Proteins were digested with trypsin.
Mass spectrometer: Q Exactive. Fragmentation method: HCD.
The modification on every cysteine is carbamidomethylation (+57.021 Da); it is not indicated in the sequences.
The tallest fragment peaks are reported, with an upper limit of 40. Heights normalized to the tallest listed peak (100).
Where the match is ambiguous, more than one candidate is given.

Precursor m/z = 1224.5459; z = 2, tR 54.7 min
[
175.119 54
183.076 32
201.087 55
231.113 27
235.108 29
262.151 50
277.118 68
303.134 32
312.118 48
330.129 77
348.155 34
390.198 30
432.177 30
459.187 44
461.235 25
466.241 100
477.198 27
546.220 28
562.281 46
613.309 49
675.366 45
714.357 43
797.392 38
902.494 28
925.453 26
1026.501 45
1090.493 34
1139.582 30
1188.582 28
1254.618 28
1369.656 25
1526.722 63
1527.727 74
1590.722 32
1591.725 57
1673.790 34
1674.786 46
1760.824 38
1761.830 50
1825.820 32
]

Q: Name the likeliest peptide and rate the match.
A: {"EAEFFSFGTNDLTQM[Oxidation]TFGFSR": 0.99}

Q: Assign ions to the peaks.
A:
175.12,y1
183.08,b2-H2O
201.09,b2
262.15,y2
312.12,b3-H2O
330.13,b3
348.16,int(AEF)
459.19,b4-H2O
466.24,y4
477.20,b4
613.31,y5
714.36,y6
797.39,y7-CH4SO
925.45,y8-CH4SO
1026.50,y9-CH4SO
1090.49,y9
1139.58,y10-CH4SO
1254.62,y11-CH4SO
1526.72,y14-CH4SO
1527.73,y14-CH4SO M+1
1590.72,y14
1591.73,y14 M+1
1673.79,y15-CH4SO
1674.79,y15-CH4SO M+1
1760.82,y16-CH4SO
1761.83,y16-CH4SO M+1

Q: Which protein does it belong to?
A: Pyruvate, phosphate dikinase (GKD85_04120, A0A3R6D8P8, Faecalibacterium prausnitzii), residues 771 to 791 (shared; other genes: 23).